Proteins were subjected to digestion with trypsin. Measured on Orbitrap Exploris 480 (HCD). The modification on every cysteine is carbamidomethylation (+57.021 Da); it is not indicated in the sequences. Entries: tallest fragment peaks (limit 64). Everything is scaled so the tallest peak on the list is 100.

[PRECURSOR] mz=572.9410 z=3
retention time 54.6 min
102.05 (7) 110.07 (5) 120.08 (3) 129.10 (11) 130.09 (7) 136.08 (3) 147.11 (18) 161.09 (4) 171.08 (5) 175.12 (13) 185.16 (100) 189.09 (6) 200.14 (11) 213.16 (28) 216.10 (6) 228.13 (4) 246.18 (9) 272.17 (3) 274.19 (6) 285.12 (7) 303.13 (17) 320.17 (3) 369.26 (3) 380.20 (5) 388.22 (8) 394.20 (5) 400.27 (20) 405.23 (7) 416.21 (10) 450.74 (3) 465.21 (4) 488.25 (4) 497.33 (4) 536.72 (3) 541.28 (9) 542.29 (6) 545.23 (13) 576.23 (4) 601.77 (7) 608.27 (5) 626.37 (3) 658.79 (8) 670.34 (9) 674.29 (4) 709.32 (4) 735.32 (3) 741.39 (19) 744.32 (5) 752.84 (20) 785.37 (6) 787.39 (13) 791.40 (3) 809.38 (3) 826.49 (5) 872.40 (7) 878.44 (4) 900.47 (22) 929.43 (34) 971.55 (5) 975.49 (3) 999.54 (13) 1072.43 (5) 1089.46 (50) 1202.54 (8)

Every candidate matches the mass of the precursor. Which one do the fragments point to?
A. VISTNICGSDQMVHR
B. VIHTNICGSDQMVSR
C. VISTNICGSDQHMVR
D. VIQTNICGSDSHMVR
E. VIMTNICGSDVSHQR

VISTNICGSDQHMVR, listed as C.

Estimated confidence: 99%
Assigned peaks:
* 175.12 = y1
* 274.19 = y2
* 405.23 = y3
* 542.29 = y4
* 670.34 = y5
* 785.37 = y6
* 872.40 = y7
* 929.43 = y8
* 465.21 = y8(2+)
* 1089.46 = y9
* 545.23 = y9(2+)
* 1202.54 = y10
* 601.77 = y10(2+)
* 658.79 = y11(2+)
* 709.32 = y12(2+)
* 752.84 = y13(2+)
* 809.38 = y14(2+)
* 213.16 = b2
* 1072.43 = y9-NH3
* 536.72 = y9-NH3(2+)
* 744.32 = y13-NH3(2+)
* 185.16 = a2
* 161.09 = ST-CO internal
* 171.08 = ST-H2O internal
* 189.09 = ST internal
* 200.14 = NI-CO internal
* 216.10 = TN internal
* 228.13 = NI internal
* 285.12 = STN-H2O internal
* 303.13 = STN internal
* 416.21 = ISTN internal
* 110.07 = immonium H
Probable co-eluting peptide: RVLQEDPSEFDPRK (3+, m/z 572.63): y1 147.11, b3 369.26, y3 400.27, b6 741.39, y6 791.40, y7 878.44, y8 975.49